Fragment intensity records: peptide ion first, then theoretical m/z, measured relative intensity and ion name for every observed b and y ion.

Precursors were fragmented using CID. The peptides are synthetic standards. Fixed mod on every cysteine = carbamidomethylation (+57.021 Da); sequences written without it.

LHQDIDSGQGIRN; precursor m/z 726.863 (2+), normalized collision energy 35
251.150 | 64 = b2
289.162 | 9 = y2
379.209 | 29 = b3
405.193 | 1 = b7^2+
459.267 | 22 = y4
494.236 | 18 = b4
497.733 | 1 = b9^2+
587.326 | 10 = y5
601.792 | 10 = y11^2+
607.320 | 31 = b5
644.347 | 30 = y6
660.836 | 65 = b12^2+
670.321 | 74 = y12^2+
731.379 | 10 = y7
809.379 | 16 = b7
846.406 | 51 = y8
866.400 | 1 = b8
959.490 | 29 = y9
994.459 | 19 = b9
1051.480 | 3 = b10
1074.517 | 55 = y10
1164.564 | 24 = b11
1202.576 | 100 = y11
1320.666 | 1 = b12

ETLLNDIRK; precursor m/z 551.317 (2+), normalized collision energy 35
231.098 | 5 = b2
266.166 | 1 = y4^2+
303.214 | 12 = y2
323.188 | 3 = y5^2+
344.182 | 14 = b3
379.730 | 16 = y6^2+
416.298 | 68 = y3
436.272 | 60 = y7^2+
457.266 | 5 = b4
478.264 | 3 = b8^2+
486.795 | 38 = y8^2+
531.325 | 24 = y4
571.309 | 1 = b5
645.368 | 100 = y5
686.336 | 12 = b6
758.452 | 60 = y6
799.420 | 1 = b7
871.536 | 23 = y7
955.521 | 17 = b8
972.584 | 1 = y8

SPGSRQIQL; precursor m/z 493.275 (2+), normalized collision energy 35
185.092 | 3 = b2
242.114 | 17 = b3
243.127 | 10 = b5^2+
260.160 | 9 = y2
307.156 | 1 = b6^2+
329.146 | 2 = b4
329.206 | 2 = y5^2+
363.698 | 7 = b7^2+
372.722 | 12 = y6^2+
373.245 | 2 = y3
401.233 | 3 = y7^2+
427.728 | 100 = b8^2+
449.759 | 17 = y8^2+
485.247 | 20 = b5
501.303 | 1 = y4
613.305 | 7 = b6
657.404 | 2 = y5
726.389 | 35 = b7
744.436 | 3 = y6
801.458 | 9 = y7
854.448 | 4 = b8
898.510 | 1 = y8

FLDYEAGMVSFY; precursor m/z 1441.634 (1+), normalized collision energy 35
416.182 | 1 = y3
515.250 | 1 = y4
539.250 | 1 = b4
646.291 | 2 = y5
668.293 | 3 = b5
703.312 | 4 = y6
739.330 | 7 = b6
774.349 | 7 = y7
796.351 | 8 = b7
903.392 | 6 = y8
927.392 | 38 = b8
1026.460 | 100 = b9
1066.455 | 4 = y9
1113.492 | 32 = b10
1181.482 | 1 = y10
1260.561 | 61 = b11
1294.566 | 1 = y11

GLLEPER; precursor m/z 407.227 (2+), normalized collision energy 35
171.113 | 32 = b2
175.119 | 2 = y1
265.632 | 1 = y4^2+
284.197 | 47 = b3
304.162 | 1 = y2
322.174 | 100 = y5^2+
378.716 | 1 = y6^2+
401.214 | 94 = y3
413.239 | 11 = b4
510.292 | 1 = b5
530.257 | 78 = y4
639.335 | 2 = b6
643.341 | 97 = y5

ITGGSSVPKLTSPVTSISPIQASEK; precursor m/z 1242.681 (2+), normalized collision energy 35
363.187 | 2 = y3
416.214 | 1 = b5
434.225 | 6 = y4
503.246 | 1 = b6
562.283 | 12 = y5
602.314 | 8 = b7
613.343 | 1 = b13^2+
630.346 | 2 = y12^2+
675.367 | 2 = y6
699.367 | 1 = b8
713.401 | 3 = b15^2+
722.388 | 1 = y14^2+
772.420 | 48 = y7
813.459 | 1 = b17^2+
827.462 | 2 = b9
829.454 | 3 = y16^2+
859.452 | 55 = y8
893.501 | 5 = y17^2+
905.501 | 2 = b19^2+
940.546 | 21 = b10
942.028 | 48 = y18^2+
962.044 | 1 = b20^2+
972.536 | 12 = y9
991.562 | 10 = y19^2+
1026.073 | 12 = b21^2+
1041.594 | 20 = b11
1059.568 | 26 = y10
1061.591 | 4 = b22^2+
1078.594 | 4 = y21^2+
1105.107 | 3 = b23^2+
1107.105 | 11 = y22^2+
1128.626 | 20 = b12
1135.616 | 26 = y23^2+
1160.616 | 31 = y11
1169.629 | 7 = b24^2+
1186.139 | 9 = y24^2+
1225.679 | 19 = b13
1259.684 | 2 = y12
1324.747 | 9 = b14
1356.737 | 75 = y13
1425.795 | 9 = b15
1443.769 | 44 = y14
1512.827 | 5 = b16
1544.817 | 45 = y15
1625.911 | 23 = b17
1657.901 | 20 = y16
1712.943 | 21 = b18
1785.996 | 5 = y17
1809.996 | 1 = b19
1883.048 | 100 = y18
1923.080 | 8 = b20
1982.117 | 2 = y19

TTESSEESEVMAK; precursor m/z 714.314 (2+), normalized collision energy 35
203.103 | 3 = b2
218.150 | 9 = y2
332.145 | 9 = b3
349.190 | 43 = y3
397.192 | 2 = y7^2+
419.177 | 10 = b4
448.259 | 34 = y4
461.713 | 1 = y8^2+
505.229 | 3 = y9^2+
506.209 | 7 = b5
548.745 | 3 = y10^2+
577.301 | 25 = y5
613.266 | 30 = y11^2+
635.252 | 13 = b6
663.790 | 8 = y12^2+
664.333 | 69 = y6
764.294 | 14 = b7
793.376 | 70 = y7
851.326 | 8 = b8
922.419 | 63 = y8
980.369 | 16 = b9
1009.451 | 62 = y9
1079.438 | 33 = b10
1096.483 | 100 = y10
1210.478 | 20 = b11
1225.525 | 82 = y11
1281.515 | 16 = b12
1326.573 | 1 = y12

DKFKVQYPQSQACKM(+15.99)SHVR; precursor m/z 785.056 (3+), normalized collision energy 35
244.129 | 4 = b2
249.643 | 1 = y4^2+
274.187 | 2 = y2
323.160 | 1 = y5^2+
387.208 | 2 = y6^2+
391.198 | 15 = b3
411.246 | 3 = y3
455.245 | 1 = b7^2+
498.278 | 6 = y4
502.742 | 5 = y8^2+
503.771 | 5 = b8^2+
519.293 | 9 = b4
566.771 | 1 = y9^2+
610.287 | 9 = y10^2+
611.317 | 9 = b10^2+
618.361 | 10 = b5
645.314 | 8 = y5
674.316 | 4 = y11^2+
675.346 | 3 = b11^2+
710.865 | 6 = b12^2+
722.843 | 70 = y12^2+
746.420 | 30 = b6
773.409 | 29 = y6
790.880 | 1 = b13^2+
804.375 | 42 = y13^2+
854.927 | 3 = b14^2+
868.404 | 53 = y14^2+
909.483 | 20 = b7
917.938 | 100 = y15^2+
928.445 | 2 = b15^2+
933.439 | 11 = y7
971.961 | 1 = b16^2+
981.985 | 68 = y16^2+
1004.476 | 12 = y8
1006.536 | 3 = b8
1040.491 | 5 = b17^2+
1055.520 | 54 = y17^2+
1119.567 | 1 = y18^2+
1132.535 | 3 = y9
1134.594 | 3 = b9
1219.567 | 3 = y10
1221.626 | 3 = b10
1347.626 | 1 = y11
1349.685 | 1 = b11
1420.722 | 1 = b12
1444.678 | 3 = y12
1607.742 | 1 = y13
1708.848 | 1 = b14

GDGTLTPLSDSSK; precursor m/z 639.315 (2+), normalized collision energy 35
230.077 | 1 = b3
234.145 | 1 = y2
321.177 | 2 = y3
331.125 | 4 = b4
367.190 | 1 = y7^2+
417.714 | 1 = y8^2+
436.204 | 2 = y4
444.209 | 14 = b5
474.256 | 1 = y9^2+
523.236 | 5 = y5
524.780 | 1 = y10^2+
545.257 | 21 = b6
553.290 | 6 = y11^2+
610.804 | 1 = y12^2+
642.309 | 1 = b7
733.373 | 100 = y7
755.393 | 2 = b8
834.420 | 73 = y8
842.425 | 1 = b9
947.504 | 25 = y9
957.452 | 2 = b10
1044.484 | 1 = b11
1048.552 | 1 = y10
1105.573 | 1 = y11
1131.516 | 1 = b12

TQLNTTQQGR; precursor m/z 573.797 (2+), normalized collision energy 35
175.119 | 2 = y1
230.114 | 42 = b2
232.140 | 10 = y2
295.156 | 1 = y5^2+
343.198 | 18 = b3
345.680 | 1 = y6^2+
360.199 | 17 = y3
457.241 | 11 = b4
459.244 | 8 = y8^2+
488.258 | 19 = y4
523.273 | 8 = y9^2+
558.288 | 46 = b5
589.305 | 25 = y5
659.336 | 4 = b6
690.353 | 27 = y6
787.394 | 10 = b7
804.396 | 63 = y7
915.453 | 8 = b8
917.480 | 100 = y8
972.474 | 3 = b9

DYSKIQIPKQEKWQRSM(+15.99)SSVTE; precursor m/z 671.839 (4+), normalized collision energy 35
247.616 | 1 = b4^2+
249.108 | 13 = y2
279.098 | 2 = b2
304.158 | 1 = b5^2+
348.177 | 1 = y3
366.130 | 2 = b3
368.187 | 1 = b6^2+
401.224 | 1 = b10^3+
435.209 | 1 = y4
444.238 | 1 = b11^3+
452.219 | 2 = y11^3+
473.256 | 1 = b8^2+
494.225 | 4 = b4
495.233 | 1 = y12^3+
522.241 | 1 = y5
537.303 | 2 = b9^2+
537.919 | 1 = y13^3+
548.963 | 3 = b13^3+
580.618 | 7 = y14^3+
607.309 | 4 = b5
612.969 | 4 = y15^3+
613.777 | 11 = y10^2+
643.683 | 20 = b15^3+
650.663 | 7 = y16^3+
677.825 | 1 = y11^2+
693.349 | 2 = y17^3+
721.705 | 4 = b17^3+
729.901 | 6 = b12^2+
731.044 | 5 = y18^3+
735.367 | 6 = b6
742.346 | 3 = y12^2+
750.716 | 3 = b18^3+
756.308 | 3 = y7
773.742 | 18 = y19^3+
779.727 | 17 = b19^3+
802.753 | 18 = y20^3+
812.750 | 89 = b20^3+
846.432 | 100 = b21^3+
848.451 | 9 = b7
857.107 | 4 = y21^3+
870.423 | 5 = y14^2+
912.409 | 1 = y8
918.949 | 6 = y15^2+
945.504 | 1 = b8
965.021 | 1 = b15^2+
975.491 | 1 = y16^2+
1008.537 | 1 = b16^2+
1039.520 | 1 = y17^2+
1040.468 | 1 = y9
1073.599 | 1 = b9
1096.062 | 1 = y18^2+
1125.570 | 1 = b18^2+
1201.658 | 1 = b10
1203.626 | 1 = y20^2+
1218.621 | 1 = b20^2+
1226.547 | 1 = y10
1269.145 | 1 = b21^2+
1330.700 | 1 = b11
1611.743 | 1 = y13

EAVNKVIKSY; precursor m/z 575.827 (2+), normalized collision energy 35
182.081 | 14 = y1
201.087 | 12 = b2
269.113 | 72 = y2
300.155 | 6 = b3
369.231 | 2 = y6^2+
397.208 | 66 = y3
414.198 | 6 = b4
426.253 | 13 = y7^2+
441.774 | 14 = b8^2+
475.787 | 36 = y8^2+
485.290 | 100 = b9^2+
510.292 | 34 = y4
511.306 | 46 = y9^2+
542.293 | 12 = b5
609.361 | 30 = y5
641.362 | 33 = b6
737.456 | 41 = y6
754.446 | 84 = b7
851.499 | 45 = y7
882.541 | 65 = b8
950.567 | 15 = y8
969.573 | 4 = b9
1021.604 | 1 = y9

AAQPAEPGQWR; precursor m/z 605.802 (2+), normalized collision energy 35
175.119 | 1 = y1
271.140 | 11 = b3
322.169 | 1 = y5^2+
361.198 | 4 = y2
368.193 | 1 = b4
386.690 | 1 = y6^2+
422.209 | 1 = y7^2+
439.230 | 3 = b5
470.735 | 26 = y8^2+
489.257 | 1 = y3
534.765 | 27 = y9^2+
546.278 | 1 = y4
568.273 | 29 = b6
570.283 | 1 = y10^2+
643.331 | 50 = y5
665.325 | 1 = b7
722.347 | 1 = b8
772.374 | 8 = y6
843.411 | 3 = y7
850.405 | 3 = b9
940.464 | 100 = y8
1036.485 | 1 = b10
1068.522 | 1 = y9
1139.559 | 1 = y10